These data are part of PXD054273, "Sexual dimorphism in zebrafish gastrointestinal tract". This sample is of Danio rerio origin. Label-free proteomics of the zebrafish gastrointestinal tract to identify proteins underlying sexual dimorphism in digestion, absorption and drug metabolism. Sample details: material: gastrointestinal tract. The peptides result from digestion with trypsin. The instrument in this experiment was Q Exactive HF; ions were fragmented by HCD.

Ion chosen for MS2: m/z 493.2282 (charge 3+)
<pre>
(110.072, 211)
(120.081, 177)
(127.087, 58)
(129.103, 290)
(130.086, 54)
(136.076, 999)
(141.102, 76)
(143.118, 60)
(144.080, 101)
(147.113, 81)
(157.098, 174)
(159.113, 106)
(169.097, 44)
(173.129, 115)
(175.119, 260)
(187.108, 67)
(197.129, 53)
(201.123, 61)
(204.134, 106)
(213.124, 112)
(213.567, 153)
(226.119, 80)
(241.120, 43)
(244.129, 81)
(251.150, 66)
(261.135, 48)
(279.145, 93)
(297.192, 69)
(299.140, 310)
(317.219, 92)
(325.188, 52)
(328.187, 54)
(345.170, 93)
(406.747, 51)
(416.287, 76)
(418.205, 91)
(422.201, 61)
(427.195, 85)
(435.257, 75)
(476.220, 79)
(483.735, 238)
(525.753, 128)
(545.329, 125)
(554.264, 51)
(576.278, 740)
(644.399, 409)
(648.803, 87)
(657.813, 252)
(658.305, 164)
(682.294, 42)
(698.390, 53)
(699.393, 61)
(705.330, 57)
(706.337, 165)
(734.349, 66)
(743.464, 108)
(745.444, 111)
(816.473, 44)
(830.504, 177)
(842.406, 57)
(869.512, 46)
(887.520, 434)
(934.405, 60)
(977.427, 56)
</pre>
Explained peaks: 120.081 -> immonium F, 136.076 -> immonium Y, 175.119 -> y1, 299.140 -> a2, 345.170 -> y5^2+, 418.205 -> y3, 476.220 -> y7^2+, 525.753 -> y8^2+, 576.278 -> y9^2+, 648.803 -> y10-H2O^2+, 657.813 -> y10^2+, 934.405 -> y7-NH3
Proposed peptide: YYTVFDRDQDR
Conf.: 99%
PTMs: none; Monoisotopic mass: 1476.6634 Da; Error: -0.4 ppm; Bond coverage: 7 of 10; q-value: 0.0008; Source protein: Napsin-A precursor (napsa, Q6PGT7); Protein positions: 395-405; Protein's organism: Danio rerio